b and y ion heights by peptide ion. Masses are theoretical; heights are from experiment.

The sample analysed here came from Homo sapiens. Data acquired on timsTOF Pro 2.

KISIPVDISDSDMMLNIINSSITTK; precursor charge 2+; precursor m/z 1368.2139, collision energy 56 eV
442.302	85	b4
462.292	76	y4
549.324	100	y5
750.399	51	y7
753.451	73	b7
863.483	96	y8
866.535	46	b8
953.567	8	b9
1090.610	88	y10
1270.652	34	b12
1334.735	65	y12

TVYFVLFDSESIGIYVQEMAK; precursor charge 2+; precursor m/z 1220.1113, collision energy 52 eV
349.190	71	y3
364.187	77	b3
478.233	67	y4
511.255	100	b4
606.292	60	y5
610.324	44	b5
705.360	22	y6
723.408	65	b6
868.423	86	y7
870.476	34	b7
981.507	28	y8
985.503	56	b8
1038.529	73	y9
1072.535	21	b9
1151.613	6	y10
1201.578	70	b10
1238.645	36	y11
1367.688	30	y12
1454.720	36	y13
1458.715	25	b13
1569.746	26	y14

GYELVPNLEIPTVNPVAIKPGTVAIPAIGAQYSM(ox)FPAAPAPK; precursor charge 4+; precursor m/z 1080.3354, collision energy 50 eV
221.092	76	b2
350.135	100	b3
412.255	45	y4
463.219	83	b4
483.293	62	y5
554.330	65	y6
562.287	54	b5
651.382	54	y7
662.324	84	y12++
726.353	74	y14++
798.451	78	y8
866.940	69	y17++
886.467	59	b8
923.482	98	y18++
945.486	66	y9
1015.509	58	b9
1032.518	59	y10
1059.059	72	y21++
1101.612	36	b21++
1128.594	38	b10
1195.582	75	y11
1293.731	73	b25++
1323.640	69	y12
1390.264	54	y28++
1595.870	35	y32++

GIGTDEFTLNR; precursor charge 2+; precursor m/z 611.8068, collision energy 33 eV
402.246	75	y3
503.294	70	y4
650.362	47	y5
779.405	60	y6
821.368	72	b8
894.432	100	y7
995.479	9	y8
1052.501	64	y9

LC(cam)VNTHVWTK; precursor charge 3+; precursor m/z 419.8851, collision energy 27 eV
248.160	58	y2
274.122	86	b2
386.211	80	y6++
434.240	59	y3
443.233	77	y7++
492.767	18	y8++
533.308	65	y4
556.271	48	b9++
572.782	100	y9++
670.367	67	y5
725.340	32	b6
771.415	58	y6
885.458	63	y7
984.526	58	y8

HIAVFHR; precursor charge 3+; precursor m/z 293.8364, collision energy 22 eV
312.178	100	y2
322.187	70	b3
421.256	91	b4
459.246	46	y3
558.315	56	y4
629.352	40	y5

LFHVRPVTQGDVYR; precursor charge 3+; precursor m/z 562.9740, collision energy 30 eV
398.219	45	b3
437.251	29	y3
552.278	52	y4
595.817	64	y10++
609.299	51	y5
625.836	34	b11++
645.352	100	y11++
713.881	37	y12++
737.358	26	y6
750.441	33	b6
787.415	37	y13++
838.405	41	y7
1034.526	50	y9
1135.637	35	b10
1190.628	31	y10

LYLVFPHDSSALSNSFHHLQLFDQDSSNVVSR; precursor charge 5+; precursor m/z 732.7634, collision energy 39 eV
262.151	42	y2
277.155	40	b2
361.219	100	y3
390.239	36	b3
460.288	49	y4
489.307	30	b4
553.757	41	y10++
574.331	63	y5
615.811	36	b11++
636.376	35	b5
661.363	28	y6
748.395	87	y7
804.405	64	y14++
816.407	17	b15++
863.422	37	y8
872.934	29	y15++
889.941	44	b16++
985.514	16	b8
991.480	27	y9
1058.514	20	y18++
1106.507	26	y10
1115.535	31	y19++
1147.571	34	b20++
1159.578	34	b10
1230.615	43	b11
1253.576	24	y11
1277.647	19	b22++

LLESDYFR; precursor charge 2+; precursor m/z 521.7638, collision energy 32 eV
227.175	10	b2
322.187	15	y2
356.218	7	b3
485.251	56	y3
600.278	18	y4
687.310	66	y5
816.352	100	y6
929.436	52	y7

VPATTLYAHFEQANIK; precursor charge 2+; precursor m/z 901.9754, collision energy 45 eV
369.213	98	b4
445.277	82	y4
470.261	41	b5
573.336	34	y5
583.345	82	b6
702.378	100	y6
746.408	90	b7
817.445	40	b8
849.446	57	y7
954.504	64	b9
986.505	45	y8
1057.542	35	y9
1220.606	20	y10
1333.690	48	y11
1358.674	22	b12

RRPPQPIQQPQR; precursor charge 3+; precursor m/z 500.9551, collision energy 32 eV
254.161	85	b4++
318.190	100	b5++
410.262	58	b3
423.259	67	b7++
487.288	70	b8++
507.315	69	b4
528.289	22	y4
551.317	53	b9++
656.347	64	y5
663.873	45	b11++
769.432	41	y6
866.484	54	y7
973.569	40	b8

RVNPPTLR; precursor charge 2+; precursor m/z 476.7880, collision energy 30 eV
370.220	56	b3
467.272	100	b4
583.356	25	y5
665.373	51	b6
697.399	77	y6
778.457	64	b7
796.468	57	y7

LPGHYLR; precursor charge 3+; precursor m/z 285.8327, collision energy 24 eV
288.203	40	y2
371.703	76	y6++
451.266	77	y3
588.325	69	y4
645.347	100	y5